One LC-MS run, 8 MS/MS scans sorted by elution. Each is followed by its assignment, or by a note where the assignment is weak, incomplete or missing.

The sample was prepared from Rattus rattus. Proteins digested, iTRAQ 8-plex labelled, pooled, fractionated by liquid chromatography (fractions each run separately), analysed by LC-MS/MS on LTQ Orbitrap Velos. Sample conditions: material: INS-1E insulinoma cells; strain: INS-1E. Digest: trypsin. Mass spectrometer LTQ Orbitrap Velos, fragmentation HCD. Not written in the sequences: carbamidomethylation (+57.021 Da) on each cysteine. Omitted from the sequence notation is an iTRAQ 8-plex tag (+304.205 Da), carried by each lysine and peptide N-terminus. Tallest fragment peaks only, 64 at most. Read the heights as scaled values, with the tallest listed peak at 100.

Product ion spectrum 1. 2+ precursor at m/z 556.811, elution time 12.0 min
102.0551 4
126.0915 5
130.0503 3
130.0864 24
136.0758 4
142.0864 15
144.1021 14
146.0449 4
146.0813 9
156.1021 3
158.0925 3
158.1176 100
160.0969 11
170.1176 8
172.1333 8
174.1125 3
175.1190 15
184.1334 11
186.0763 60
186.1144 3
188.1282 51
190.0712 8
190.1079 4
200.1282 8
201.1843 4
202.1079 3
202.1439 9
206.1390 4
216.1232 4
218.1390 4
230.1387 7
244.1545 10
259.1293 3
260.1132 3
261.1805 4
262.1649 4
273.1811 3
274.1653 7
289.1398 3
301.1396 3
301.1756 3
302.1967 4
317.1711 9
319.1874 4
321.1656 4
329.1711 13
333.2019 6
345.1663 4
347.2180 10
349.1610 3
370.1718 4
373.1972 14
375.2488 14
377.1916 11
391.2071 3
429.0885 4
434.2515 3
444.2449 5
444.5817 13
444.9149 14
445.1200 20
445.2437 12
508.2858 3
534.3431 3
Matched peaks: no ion series assigned
ID: no confident match
Measured neutral mass: 1111.607 Da

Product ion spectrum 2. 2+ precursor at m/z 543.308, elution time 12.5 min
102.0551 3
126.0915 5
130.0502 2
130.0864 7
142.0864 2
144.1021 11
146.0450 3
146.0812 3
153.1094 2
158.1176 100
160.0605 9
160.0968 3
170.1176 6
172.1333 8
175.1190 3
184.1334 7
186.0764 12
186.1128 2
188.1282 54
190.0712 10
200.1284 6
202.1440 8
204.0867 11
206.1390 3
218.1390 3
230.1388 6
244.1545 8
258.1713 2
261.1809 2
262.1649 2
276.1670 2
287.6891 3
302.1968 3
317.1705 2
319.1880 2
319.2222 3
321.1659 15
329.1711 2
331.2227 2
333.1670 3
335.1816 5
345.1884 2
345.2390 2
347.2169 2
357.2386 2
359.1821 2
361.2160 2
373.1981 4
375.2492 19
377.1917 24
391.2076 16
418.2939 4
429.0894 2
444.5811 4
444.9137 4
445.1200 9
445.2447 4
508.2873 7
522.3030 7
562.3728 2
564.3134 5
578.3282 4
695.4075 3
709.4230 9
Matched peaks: no ion series assigned
ID: not identified
Measured neutral mass: 1084.601 Da

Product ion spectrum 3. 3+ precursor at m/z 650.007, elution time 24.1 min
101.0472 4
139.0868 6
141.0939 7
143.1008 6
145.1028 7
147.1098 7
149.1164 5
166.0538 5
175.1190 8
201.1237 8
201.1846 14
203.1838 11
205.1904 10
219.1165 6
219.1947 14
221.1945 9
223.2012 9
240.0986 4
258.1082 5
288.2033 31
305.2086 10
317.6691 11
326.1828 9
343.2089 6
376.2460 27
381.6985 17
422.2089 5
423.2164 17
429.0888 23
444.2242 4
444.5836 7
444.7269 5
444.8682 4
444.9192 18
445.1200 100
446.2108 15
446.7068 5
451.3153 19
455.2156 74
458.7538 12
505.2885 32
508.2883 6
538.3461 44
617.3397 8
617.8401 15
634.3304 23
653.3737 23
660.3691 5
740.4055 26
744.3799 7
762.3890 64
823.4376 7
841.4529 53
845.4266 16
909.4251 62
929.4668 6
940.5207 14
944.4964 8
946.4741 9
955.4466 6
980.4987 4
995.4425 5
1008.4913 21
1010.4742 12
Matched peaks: no ion series assigned
ID: unidentified
Measured neutral mass: 1946.999 Da

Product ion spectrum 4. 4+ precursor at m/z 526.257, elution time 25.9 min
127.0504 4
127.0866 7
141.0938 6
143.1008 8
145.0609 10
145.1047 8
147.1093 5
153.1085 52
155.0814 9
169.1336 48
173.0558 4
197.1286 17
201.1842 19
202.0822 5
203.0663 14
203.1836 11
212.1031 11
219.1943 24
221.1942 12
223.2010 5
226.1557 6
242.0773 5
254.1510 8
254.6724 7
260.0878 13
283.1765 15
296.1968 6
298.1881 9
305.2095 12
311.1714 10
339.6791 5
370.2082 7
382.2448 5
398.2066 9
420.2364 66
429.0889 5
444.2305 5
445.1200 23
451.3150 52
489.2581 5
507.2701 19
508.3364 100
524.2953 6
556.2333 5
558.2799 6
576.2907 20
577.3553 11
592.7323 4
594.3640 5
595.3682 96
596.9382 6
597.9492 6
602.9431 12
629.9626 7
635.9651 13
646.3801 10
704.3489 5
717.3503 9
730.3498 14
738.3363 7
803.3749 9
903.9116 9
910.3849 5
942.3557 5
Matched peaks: no ion series assigned
ID: unassigned
Measured neutral mass: 2100.999 Da

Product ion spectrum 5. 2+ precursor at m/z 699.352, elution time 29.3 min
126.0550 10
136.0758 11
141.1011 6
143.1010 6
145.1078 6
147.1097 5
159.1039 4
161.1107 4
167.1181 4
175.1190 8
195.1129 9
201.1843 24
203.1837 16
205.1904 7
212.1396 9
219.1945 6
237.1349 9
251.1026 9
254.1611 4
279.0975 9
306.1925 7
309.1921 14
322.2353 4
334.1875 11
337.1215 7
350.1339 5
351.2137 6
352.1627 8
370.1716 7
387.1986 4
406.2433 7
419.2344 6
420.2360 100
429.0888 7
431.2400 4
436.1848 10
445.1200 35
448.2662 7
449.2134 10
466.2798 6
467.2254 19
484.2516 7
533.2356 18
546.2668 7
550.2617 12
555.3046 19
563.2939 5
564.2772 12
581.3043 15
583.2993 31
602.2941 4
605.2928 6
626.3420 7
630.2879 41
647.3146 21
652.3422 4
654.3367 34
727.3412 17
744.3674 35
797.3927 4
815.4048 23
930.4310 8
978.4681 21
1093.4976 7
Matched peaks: no ion series assigned
ID: unidentified
Measured neutral mass: 1396.689 Da

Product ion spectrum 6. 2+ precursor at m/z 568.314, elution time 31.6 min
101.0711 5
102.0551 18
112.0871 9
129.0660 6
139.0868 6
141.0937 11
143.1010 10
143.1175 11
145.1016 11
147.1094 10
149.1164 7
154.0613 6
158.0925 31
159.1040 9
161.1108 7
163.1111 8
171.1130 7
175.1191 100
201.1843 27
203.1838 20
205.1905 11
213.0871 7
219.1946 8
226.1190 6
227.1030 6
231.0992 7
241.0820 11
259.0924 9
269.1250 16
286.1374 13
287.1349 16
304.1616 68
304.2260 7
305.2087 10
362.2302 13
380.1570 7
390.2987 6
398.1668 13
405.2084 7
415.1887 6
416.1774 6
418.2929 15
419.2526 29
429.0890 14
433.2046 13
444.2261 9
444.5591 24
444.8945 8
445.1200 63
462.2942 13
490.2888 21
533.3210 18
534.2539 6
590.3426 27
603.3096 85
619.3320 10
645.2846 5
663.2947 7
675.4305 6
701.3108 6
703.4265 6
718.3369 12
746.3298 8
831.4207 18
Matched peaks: 175.1191 y1 +R, 304.1616 y2 +E, 433.2046 y3 +E, 603.3096 y5 +GL, 718.3369 y6 +D, 418.2929 b1 +L, 533.3210 b2 +D, 590.3426 b3 +G, 703.4265 b4 +L, 158.0925 y1-NH3, 287.1349 y2-NH3, 415.1887 y3-H2O, 416.1774 y3-NH3, 701.3108 y6-NH3, 390.2987 a1, 675.4305 a4, 143.1175 GL-CO internal, 171.1130 GL internal, 231.0992 EE-CO internal, 241.0820 EE-H2O internal, 259.0924 EE internal, 286.1374 DGL internal, 102.0551 imm. E, 112.0871 imm. R-NH3, 305.2087 cleaved tag
ID: LDGLEER [0.85]; alternatively IDGIEER [0.10]
Measured neutral mass: 1134.613 Da
Order not shown by the fragments: none

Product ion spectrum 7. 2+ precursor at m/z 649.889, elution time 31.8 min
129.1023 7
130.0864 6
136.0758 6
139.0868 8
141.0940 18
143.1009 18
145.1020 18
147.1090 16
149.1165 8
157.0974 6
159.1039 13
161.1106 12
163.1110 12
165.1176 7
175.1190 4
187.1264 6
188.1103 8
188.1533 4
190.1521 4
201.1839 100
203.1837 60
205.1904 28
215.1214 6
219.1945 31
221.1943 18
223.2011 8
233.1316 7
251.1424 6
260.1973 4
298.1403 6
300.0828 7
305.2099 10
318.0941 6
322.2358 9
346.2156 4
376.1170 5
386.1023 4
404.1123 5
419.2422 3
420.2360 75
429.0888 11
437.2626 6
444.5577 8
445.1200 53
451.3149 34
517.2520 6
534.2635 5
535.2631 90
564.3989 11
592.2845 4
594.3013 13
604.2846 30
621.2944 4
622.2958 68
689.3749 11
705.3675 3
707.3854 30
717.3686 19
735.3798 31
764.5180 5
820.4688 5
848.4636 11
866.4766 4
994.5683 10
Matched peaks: no ion series assigned
ID: unknown
Measured neutral mass: 1297.763 Da

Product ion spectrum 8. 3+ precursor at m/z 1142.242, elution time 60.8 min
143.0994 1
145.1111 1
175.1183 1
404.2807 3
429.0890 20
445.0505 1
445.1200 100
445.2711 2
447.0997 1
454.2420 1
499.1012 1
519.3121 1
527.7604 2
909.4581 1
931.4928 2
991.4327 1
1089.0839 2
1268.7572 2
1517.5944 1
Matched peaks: no ion series assigned
ID: no peptide assigned
Measured neutral mass: 3423.704 Da